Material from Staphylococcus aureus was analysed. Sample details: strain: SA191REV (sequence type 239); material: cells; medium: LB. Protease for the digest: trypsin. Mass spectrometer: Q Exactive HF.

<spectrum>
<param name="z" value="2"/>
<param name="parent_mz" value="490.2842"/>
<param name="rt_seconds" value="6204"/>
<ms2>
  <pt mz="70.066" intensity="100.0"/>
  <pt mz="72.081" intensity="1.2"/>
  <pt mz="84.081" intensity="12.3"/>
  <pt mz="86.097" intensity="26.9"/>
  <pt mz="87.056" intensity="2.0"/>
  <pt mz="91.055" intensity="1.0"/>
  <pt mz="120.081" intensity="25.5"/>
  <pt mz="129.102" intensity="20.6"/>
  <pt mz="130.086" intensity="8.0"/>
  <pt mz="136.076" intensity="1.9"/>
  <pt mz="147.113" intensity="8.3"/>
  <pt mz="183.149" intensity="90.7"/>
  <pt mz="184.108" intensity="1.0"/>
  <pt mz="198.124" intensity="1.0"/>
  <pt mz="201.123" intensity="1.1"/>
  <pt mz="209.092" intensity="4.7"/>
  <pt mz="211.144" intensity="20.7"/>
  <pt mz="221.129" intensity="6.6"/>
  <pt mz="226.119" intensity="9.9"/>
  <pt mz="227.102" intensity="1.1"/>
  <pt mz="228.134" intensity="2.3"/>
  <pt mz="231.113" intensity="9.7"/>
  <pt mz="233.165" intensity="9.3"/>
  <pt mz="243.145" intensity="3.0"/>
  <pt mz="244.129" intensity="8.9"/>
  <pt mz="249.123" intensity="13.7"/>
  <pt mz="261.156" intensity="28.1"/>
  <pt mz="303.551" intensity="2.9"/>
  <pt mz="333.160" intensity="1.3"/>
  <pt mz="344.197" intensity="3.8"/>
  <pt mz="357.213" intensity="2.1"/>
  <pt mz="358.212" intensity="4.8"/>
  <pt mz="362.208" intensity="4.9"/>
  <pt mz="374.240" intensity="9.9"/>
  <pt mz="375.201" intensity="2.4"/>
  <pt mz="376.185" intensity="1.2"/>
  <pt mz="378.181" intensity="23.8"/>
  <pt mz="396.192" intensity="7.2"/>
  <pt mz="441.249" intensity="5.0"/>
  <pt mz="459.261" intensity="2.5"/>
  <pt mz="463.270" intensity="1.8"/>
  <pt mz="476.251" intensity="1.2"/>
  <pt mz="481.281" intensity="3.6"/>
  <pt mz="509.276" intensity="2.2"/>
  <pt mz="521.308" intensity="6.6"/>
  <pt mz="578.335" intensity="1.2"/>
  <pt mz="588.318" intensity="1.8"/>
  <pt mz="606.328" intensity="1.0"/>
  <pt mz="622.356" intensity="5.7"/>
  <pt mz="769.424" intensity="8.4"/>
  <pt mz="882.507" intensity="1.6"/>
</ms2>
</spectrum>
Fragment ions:
y1 +K	147.113
y2 +N	261.156
y3 +I	374.240
y4 +F	521.308
y5 +T	622.356
y6 +F	769.424
y7 +I	882.507
b2 +PI	211.144
b3 +F	358.212
b4 +T	459.261
b5 +F	606.328
y1-H2O	129.102
y1-NH3	130.086
y2-H2O	243.145
y2-NH3	244.129
y3-NH3	357.213
b4-H2O	441.249
b5-H2O	588.318
a2	183.149
a5	578.335
parent-H2O(2+)	481.281
internal FT-CO	221.129
internal IN	228.134
internal FT-H2O	231.113
internal FT	249.123
internal IFT-H2O	344.197
internal IFT	362.208
internal FIN	375.201
internal FTF-H2O	378.181
internal FTF	396.192
internal TFIN	476.251
internal IFTF	509.276
imm P	70.066
imm K-NH3	84.081
imm L/I	86.097
imm N	87.056
imm F	120.081
Possible identities:
1) PIFTFINK [0.99]
Formula: C49H74N10O11; Theoretical neutral mass: 978.5539 Da; Error: -0.0 ppm; Backbone bonds with an ion: 7 of 7; Protein: Peptide chain release factor 3 (prfC, Q99V72); Species: Staphylococcus aureus; Neutral mass: 978.554 Da; Specificity: one end was not made by the enzyme